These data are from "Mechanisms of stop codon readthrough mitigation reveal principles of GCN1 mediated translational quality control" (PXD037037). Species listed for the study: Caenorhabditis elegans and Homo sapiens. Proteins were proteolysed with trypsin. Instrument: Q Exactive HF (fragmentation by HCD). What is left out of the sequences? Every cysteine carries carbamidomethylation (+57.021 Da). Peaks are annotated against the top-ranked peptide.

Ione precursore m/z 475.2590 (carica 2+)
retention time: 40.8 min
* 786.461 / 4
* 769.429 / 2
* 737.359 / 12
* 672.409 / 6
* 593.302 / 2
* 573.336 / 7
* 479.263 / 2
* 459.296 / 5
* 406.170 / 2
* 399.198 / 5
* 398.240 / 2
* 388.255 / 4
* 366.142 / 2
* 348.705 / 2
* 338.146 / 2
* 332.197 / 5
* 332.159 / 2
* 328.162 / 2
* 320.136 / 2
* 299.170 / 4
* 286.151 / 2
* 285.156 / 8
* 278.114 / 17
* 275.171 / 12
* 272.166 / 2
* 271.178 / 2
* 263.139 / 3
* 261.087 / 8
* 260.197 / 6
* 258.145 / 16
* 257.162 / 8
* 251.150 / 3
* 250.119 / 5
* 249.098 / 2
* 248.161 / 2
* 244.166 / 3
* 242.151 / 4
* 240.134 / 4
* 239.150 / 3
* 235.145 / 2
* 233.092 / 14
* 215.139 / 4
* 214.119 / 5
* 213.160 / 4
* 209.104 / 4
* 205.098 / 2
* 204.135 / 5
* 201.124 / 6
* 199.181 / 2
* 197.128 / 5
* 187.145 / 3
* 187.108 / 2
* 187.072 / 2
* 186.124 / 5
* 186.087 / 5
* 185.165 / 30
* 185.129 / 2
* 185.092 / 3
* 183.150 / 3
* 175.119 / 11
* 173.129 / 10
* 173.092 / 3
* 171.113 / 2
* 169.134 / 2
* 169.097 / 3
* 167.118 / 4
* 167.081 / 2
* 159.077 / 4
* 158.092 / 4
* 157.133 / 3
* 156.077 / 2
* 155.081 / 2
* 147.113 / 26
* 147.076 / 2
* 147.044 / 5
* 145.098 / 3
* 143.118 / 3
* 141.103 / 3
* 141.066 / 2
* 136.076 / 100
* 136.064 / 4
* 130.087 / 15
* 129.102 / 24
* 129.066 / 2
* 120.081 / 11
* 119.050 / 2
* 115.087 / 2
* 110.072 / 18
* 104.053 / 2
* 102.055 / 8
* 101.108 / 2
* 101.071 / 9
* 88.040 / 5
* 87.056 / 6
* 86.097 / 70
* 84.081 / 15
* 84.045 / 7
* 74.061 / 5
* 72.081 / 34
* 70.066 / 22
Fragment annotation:
72.081 → immonium V
84.045 → immonium Q-NH3
84.081 → immonium K-NH3
86.097 → immonium L/I
87.056 → immonium N
101.071 → immonium Q
101.108 → immonium K
129.102 → y_1-H2O
130.087 → y_1-NH3
136.076 → immonium Y
147.113 → y_1
157.133 → internal AI-CO
158.092 → internal NA-CO
185.129 → internal AI
186.087 → internal NA
186.124 → internal NV-CO
214.119 → internal NV
242.151 → internal IQ
250.119 → a_2
257.162 → y_2-H2O
258.145 → y_2-NH3
261.087 → b_2-NH3
275.171 → y_2
278.114 → b_2
285.156 → internal VNA
299.170 → internal NAI
328.162 → internal NVN
388.255 → y_3
398.240 → internal VNAI
399.198 → internal NVNA
459.296 → y_4
573.336 → y_5
672.409 → y_6
Interpretation: YNVNAIQK
Chance of being right: 99%
Close rivals: -
Chemical formula: C42H68N12O13
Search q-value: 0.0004
Species: Caenorhabditis elegans
Precursor neutral mass: 948.503 Da